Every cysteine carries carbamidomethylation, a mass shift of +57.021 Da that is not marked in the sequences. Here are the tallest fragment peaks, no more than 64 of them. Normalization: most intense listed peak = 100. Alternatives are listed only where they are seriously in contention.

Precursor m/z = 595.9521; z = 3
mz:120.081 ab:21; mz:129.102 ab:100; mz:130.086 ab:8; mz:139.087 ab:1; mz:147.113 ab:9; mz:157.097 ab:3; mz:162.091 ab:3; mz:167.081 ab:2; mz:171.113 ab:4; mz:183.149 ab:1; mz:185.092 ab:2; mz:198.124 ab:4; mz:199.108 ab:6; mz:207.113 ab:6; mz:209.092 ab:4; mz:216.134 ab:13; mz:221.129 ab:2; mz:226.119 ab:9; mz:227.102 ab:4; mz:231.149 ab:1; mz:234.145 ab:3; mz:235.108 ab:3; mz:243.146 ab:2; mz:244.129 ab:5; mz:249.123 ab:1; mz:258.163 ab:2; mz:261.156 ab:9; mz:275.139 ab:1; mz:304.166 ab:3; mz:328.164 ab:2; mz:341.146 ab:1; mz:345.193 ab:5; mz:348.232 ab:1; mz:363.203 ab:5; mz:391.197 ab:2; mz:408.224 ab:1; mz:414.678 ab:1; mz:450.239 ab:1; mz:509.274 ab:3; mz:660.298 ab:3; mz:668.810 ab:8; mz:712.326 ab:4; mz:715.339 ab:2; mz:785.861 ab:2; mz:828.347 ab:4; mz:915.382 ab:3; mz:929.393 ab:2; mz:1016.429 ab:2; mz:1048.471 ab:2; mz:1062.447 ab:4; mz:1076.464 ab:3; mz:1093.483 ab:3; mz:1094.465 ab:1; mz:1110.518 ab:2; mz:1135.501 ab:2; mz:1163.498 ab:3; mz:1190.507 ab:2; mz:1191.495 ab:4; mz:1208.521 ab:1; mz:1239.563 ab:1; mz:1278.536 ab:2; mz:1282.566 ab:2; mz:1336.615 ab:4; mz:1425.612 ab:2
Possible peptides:
- SKFSPENTRDDTFNK (confidence 99%)
Chemical formula: C76H116N22O28
Monoisotopic mass: 1784.8329 Da
Bond coverage: 9 of 14
Neutral mass: 1784.834 Da
Residues the ladder does not order: S1-K2, N7-D11
Fragment annotation: Imm-F at 120.081 | y1-H2O at 129.102 | y1-NH3 at 130.086 | y1 at 147.113 | b2-H2O at 198.124 | b2-NH3 at 199.108 | b2 at 216.134 | y2-H2O at 243.146 | y2-NH3 at 244.129 | y2 at 261.156 | int PEN at 341.146 | b3-H2O at 345.193 | b3 at 363.203 | y3-NH3 at 391.197 | y3 at 408.224 | b4 at 450.239 | y4 at 509.274 | y11-NH3++ at 660.298 | y11++ at 668.810 | y12++ at 712.326 | y13++ at 785.861 | y9-NH3 at 1093.483 | y9 at 1110.518 | y10 at 1239.563 | y11 at 1336.615

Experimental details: The protease here was trypsin. Instrument for these spectra: Q Exactive.